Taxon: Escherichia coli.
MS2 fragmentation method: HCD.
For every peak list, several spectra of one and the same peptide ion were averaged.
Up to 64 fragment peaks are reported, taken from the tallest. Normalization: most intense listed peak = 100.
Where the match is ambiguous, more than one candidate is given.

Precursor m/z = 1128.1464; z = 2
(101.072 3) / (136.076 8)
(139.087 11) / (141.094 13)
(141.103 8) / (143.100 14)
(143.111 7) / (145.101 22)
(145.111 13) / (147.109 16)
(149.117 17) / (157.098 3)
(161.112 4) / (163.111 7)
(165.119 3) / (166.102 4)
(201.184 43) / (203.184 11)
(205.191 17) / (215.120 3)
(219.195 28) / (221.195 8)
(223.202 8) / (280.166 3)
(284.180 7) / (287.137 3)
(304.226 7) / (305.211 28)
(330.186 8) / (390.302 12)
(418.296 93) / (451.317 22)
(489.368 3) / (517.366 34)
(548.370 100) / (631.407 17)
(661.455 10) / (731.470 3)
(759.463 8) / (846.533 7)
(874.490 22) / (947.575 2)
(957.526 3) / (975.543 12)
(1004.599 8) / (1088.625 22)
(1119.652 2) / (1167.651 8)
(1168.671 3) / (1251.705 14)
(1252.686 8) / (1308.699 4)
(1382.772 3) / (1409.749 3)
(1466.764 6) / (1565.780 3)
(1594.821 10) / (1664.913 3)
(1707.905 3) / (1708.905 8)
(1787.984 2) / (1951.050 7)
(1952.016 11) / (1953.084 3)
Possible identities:
1. (+304.21)-LVNQDTLYGTGQLPK(+304.21) - firm, 99%
Mods: an iTRAQ 8-plex tag on the N-terminus and an iTRAQ 8-plex tag on K15
Bonds covered: 14 of 14
Protein: Serine--tRNA ligase (serS, P0A8L1)
Species: Escherichia coli
Order not shown by the fragments: none
Identified fragments:
y2: 548.37
b1: 418.30
b2: 517.37
tag ion: 305.21
b5: 874.49
y1: 451.32
b7: 1088.63
b3: 631.41
b8: 1251.71
b6: 975.54
a1: 390.30
b12: 1594.82
y3: 661.46
b4: 759.46
y7: 1004.60
Imm-Y: 136.08
y8: 1167.65
y5: 846.53
b11: 1466.76
b9: 1308.70
b13: 1707.91
a2: 489.37
Imm-Q: 101.07
y8 isotope: 1168.67
b6-H2O: 957.53
a4: 731.47
internal TGQ: 287.14
b10: 1409.75
y6: 947.58
prec-NH3++: 1119.65